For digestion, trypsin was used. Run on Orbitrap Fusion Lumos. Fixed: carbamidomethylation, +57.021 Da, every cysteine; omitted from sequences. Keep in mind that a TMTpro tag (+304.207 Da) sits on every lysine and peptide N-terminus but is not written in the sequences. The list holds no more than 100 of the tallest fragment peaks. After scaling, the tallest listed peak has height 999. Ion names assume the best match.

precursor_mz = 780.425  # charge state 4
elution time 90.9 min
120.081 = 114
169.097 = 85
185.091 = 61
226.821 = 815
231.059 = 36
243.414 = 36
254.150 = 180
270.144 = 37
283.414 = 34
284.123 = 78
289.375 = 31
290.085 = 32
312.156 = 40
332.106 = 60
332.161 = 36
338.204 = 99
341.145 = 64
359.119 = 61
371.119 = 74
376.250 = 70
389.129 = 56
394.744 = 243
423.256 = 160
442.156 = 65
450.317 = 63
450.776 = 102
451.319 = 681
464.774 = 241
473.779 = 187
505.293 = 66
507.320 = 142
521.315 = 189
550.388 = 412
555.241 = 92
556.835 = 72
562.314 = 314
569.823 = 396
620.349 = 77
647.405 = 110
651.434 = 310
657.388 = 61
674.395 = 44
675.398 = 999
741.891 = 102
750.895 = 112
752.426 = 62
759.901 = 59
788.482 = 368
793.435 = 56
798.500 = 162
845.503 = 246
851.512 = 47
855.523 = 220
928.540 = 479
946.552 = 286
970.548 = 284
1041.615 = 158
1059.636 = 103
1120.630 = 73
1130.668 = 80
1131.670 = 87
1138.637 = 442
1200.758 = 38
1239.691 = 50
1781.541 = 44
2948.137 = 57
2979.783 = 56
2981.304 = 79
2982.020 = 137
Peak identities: y1 = 451.319 | y2 = 550.388 | y3 = 651.434 | y4 = 798.500 | y5 = 855.523 | y6 = 970.548 | y8 = 1138.637 | y8^2 = 569.823 | y9 = 1239.691 | y9^2 = 620.349 | b1 = 376.250 | b2 = 505.293 | b3 = 562.314 | b4 = 675.398 | b5 = 788.482 | b6 = 845.503 | b7 = 946.552 | b8 = 1059.636 | b9 = 1130.668 | y8-18 = 1120.630 | b4-18 = 657.388 | b7-18 = 928.540 | b8-18 = 1041.615 | a4 = 647.405 | int. PA = 169.097 | int. DD = 231.059 | int. TPA = 270.144 | int. PAN[Deamidated] = 284.123 | int. DDT = 332.106 | int. PAN[Deamidated]G = 341.145 | int. AGDD = 359.119 | int. GDDT = 389.129 | imm. F = 120.081 | b9 iso1 = 1131.670
ID: AEGILGTIAGDDTIFTTPAN[Deamidated]GFTVK (99%)
Modified residues: deamidation on N20; Calculated mass: 3117.6731 Da; Bonds covered: 17 of 24; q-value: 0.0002